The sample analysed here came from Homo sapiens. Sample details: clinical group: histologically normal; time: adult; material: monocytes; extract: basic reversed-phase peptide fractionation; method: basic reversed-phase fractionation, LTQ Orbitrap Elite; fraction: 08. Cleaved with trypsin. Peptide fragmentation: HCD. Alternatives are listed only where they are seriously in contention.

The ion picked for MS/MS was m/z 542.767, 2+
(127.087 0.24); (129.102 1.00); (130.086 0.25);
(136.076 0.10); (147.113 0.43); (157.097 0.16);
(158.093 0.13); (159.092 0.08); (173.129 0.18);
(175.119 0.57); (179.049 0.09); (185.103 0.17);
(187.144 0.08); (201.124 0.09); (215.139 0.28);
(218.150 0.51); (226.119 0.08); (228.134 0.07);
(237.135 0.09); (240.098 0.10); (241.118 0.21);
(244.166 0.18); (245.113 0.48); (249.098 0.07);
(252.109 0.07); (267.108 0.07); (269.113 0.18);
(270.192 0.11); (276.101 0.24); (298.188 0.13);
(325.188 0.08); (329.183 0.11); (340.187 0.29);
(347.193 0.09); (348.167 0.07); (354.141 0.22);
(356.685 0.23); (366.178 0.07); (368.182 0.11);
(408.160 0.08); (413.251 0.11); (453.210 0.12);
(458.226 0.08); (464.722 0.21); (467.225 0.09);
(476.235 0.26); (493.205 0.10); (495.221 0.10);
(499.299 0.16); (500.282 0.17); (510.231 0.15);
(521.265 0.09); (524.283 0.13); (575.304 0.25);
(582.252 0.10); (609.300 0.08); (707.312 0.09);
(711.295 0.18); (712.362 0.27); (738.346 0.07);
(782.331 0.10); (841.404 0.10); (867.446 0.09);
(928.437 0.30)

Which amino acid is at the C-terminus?
Residue: lysine (K).

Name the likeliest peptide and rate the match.
1) [Carbamyl]-ISEHVEEAK	99%

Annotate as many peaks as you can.
147.113	y1
218.150	y2
347.193	y3
476.235	y4
575.304	y5
712.362	y6
356.685	y6^2
841.404	y7
928.437	y8
464.722	y8^2
157.097	b1
510.231	b4
609.300	b5
738.346	b6
130.086	y1-NH3
201.124	y2-NH3
329.183	y3-H2O
458.226	y4-H2O
226.119	b2-H2O
129.102	a1
237.135	int(HV)
249.098	int(EH-H2O)
267.108	int(EH)
348.167	int(EHV-H2O)
354.141	int(SEH)
366.178	int(EHV)
453.210	int(SEHV)
495.221	int(EHVE)

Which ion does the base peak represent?
The peak at m/z 129.102 belongs to a1, i.e. the first residue (I), charge 1+, minus CO.

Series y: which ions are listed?
y1, y2, y3, y4, y5, y6, y7 and y8.

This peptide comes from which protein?
Syntaxin-3 (STX3, Q13277), residues 49 to 57.